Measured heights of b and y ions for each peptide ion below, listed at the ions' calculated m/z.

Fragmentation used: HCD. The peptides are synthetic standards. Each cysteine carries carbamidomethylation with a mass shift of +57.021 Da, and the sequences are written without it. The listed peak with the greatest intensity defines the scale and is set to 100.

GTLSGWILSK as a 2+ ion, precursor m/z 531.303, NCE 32
147.11=22.5 <y1+>
159.08=16.2 <b2+>
234.14=20.0 <y2+>
272.16=2.6 <b3+>
347.23=23.8 <y3+>
452.27=2.6 <y8++>
460.31=14.0 <y4+>
646.39=9.5 <y5+>
703.41=46.3 <y6+>
790.45=100.0 <y7+>
903.53=34.1 <y8+>

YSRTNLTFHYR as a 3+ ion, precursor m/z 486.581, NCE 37
175.12=28.1 <y1+>
238.12=24.0 <y3++>
251.10=1.2 <b2+>
311.65=8.5 <b5++>
311.66=8.5 <y4++>
338.18=33.3 <y2+>
362.18=1.4 <y5++>
407.20=5.1 <b3+>
418.72=1.7 <b7++>
418.72=1.7 <y6++>
475.24=46.4 <y3+>
508.25=4.0 <b4+>
526.27=0.9 <y8++>
622.29=100.0 <b5+>
622.31=100.0 <y4+>
647.84=15.3 <y10++>
723.36=27.0 <y5+>
735.38=11.5 <b6+>
836.43=6.5 <b7+>
836.44=6.5 <y6+>
950.48=0.9 <y7+>
983.49=2.4 <b8+>
1051.53=1.6 <y8+>

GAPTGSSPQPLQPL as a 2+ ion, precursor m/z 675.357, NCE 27
129.07=0.4 <b2+>
132.10=3.1 <y1+>
226.12=2.4 <b3+>
229.15=100.0 <y2+>
327.17=1.2 <b4+>
357.21=2.5 <y3+>
384.19=1.3 <b5+>
471.22=5.0 <b6+>
558.25=2.8 <b7+>
567.35=8.5 <y5+>
655.30=5.9 <b8+>
695.41=0.7 <y6+>
783.36=7.6 <b9+>
792.46=3.2 <y7+>
879.49=3.5 <y8+>
993.50=8.0 <b11+>
1121.56=27.0 <b12+>

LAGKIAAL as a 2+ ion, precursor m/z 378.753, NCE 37
132.10=39.9 <y1+>
185.13=45.6 <b2+>
203.14=21.2 <y2+>
242.15=2.3 <b3+>
274.18=3.7 <y3+>
370.24=100.0 <b4+>
387.26=2.3 <y4+>
483.33=3.9 <b5+>
515.36=2.4 <y5+>
554.37=5.6 <b6+>
572.38=5.7 <y6+>
625.40=2.0 <b7+>
643.41=4.9 <y7+>

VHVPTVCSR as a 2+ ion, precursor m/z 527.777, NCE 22
175.12=0.4 <y1+>
237.13=46.0 <b2+>
336.20=77.5 <b3+>
360.18=0.3 <y6++>
409.71=1.7 <y7++>
422.18=0.4 <y3+>
478.24=10.3 <y8++>
622.30=1.1 <y5+>
719.35=100.0 <y6+>
818.42=35.9 <y7+>

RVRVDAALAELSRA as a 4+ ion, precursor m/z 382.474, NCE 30
206.64=1.6 <b3++>
223.64=3.6 <y4++>
246.16=5.3 <y2+>
313.69=46.6 <b5++>
333.19=60.5 <y3+>
349.21=24.1 <b6++>
384.73=97.8 <b7++>
441.27=100.0 <b8++>
446.27=64.3 <y4+>
476.79=60.8 <b9++>
541.31=31.0 <b10++>
558.31=5.3 <y11++>
575.31=27.9 <y5+>
646.35=8.8 <y6+>
768.45=5.3 <b7+>
881.53=1.1 <b8+>